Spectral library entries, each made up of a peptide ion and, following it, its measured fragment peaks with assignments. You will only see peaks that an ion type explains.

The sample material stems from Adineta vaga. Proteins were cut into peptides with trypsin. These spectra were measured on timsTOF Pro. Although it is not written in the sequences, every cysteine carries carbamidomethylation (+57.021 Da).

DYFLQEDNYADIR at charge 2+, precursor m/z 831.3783
251.102 19 a2
261.160 6 internal-FL
279.098 34 b2
288.204 14 y2
311.140 5 internal-YF
393.139 5 internal-DNY
403.229 8 y3
426.167 46 b3
474.267 14 y4
539.251 23 b4
553.253 6 y9-H2O++
562.255 12 y9++
637.333 18 y5
667.310 11 b5
751.376 23 y6
796.354 11 b6
822.367 9 p-H2O++
866.404 55 y7
995.442 85 y8
1105.497 11 y9-H2O
1123.498 100 y9
1218.570 10 y10-H2O
1236.588 48 y10
1383.659 11 y11
1384.663 13 y11 isotope
ID confidence: 99%

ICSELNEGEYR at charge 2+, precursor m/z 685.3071
246.128 2 a2
274.121 6 b2
462.205 2 a4
467.227 5 y3
490.195 6 b4
524.248 22 y4
635.282 2 y5-H2O
653.293 16 y5
676.314 9 p-H2O++
676.798 6 p-NH3++
750.304 7 y6-NH3
767.332 47 y6
846.370 4 b7
880.419 33 y7
1009.464 8 y8
1078.480 7 y9-H2O
1096.491 100 y9
1238.509 10 y10-H2O
1256.526 35 y10
1369.608 19 p
ID confidence: 99%